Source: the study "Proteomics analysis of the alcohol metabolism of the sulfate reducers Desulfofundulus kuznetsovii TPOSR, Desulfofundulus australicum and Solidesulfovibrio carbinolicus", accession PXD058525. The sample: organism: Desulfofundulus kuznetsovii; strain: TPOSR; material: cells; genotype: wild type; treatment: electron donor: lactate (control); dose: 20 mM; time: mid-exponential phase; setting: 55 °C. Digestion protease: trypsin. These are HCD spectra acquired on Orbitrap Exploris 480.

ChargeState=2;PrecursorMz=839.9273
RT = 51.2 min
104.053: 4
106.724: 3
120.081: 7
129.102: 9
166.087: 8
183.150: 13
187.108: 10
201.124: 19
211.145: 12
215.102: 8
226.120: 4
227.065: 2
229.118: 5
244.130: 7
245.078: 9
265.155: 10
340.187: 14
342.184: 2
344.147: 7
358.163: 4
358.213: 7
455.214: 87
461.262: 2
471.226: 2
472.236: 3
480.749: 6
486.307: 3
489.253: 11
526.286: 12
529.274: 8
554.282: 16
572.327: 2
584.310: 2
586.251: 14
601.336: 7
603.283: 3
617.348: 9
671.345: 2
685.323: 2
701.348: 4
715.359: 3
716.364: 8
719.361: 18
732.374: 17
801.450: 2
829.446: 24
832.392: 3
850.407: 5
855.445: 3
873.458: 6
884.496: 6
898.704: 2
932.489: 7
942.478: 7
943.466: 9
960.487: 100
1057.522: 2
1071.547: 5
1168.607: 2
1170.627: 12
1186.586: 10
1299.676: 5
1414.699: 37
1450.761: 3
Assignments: {"166.087": "y1", "265.155": "y2", "719.361": "y6", "850.407": "y7", "229.118": "b2", "344.147": "b3", "472.236": "b4", "716.364": "b6", "829.446": "b7", "960.487": "b8", "480.749": "b8++", "529.274": "b9++", "1170.627": "b10", "1299.676": "b11", "1414.699": "b12", "701.348": "y6-H2O", "832.392": "y7-H2O", "455.214": "b4-NH3", "942.478": "b8-H2O", "943.466": "b8-NH3", "201.124": "a2", "801.450": "a7", "932.489": "a8", "183.150": "int(PI-CO)", "187.108": "int(DV-CO)", "211.145": "int(PI)", "215.102": "int(DV)", "227.065": "int(ED-H2O)", "244.130": "int(DK)", "245.078": "int(ED)", "340.187": "int(PIE)", "342.184": "int(LMP)", "358.163": "int(IED)", "358.213": "int(PFL)", "471.226": "int(MPIE)", "486.307": "int(KPFL)", "489.253": "int(PFLM)", "554.282": "int(PIEDV)", "104.053": "immonium M", "120.081": "immonium F"}
First choice: DIDKPFLMPIEDVF - almost certain
Modifications: none
Error: +4.6 ppm
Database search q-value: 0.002
Order taken from the database: D1-I2, P5-F6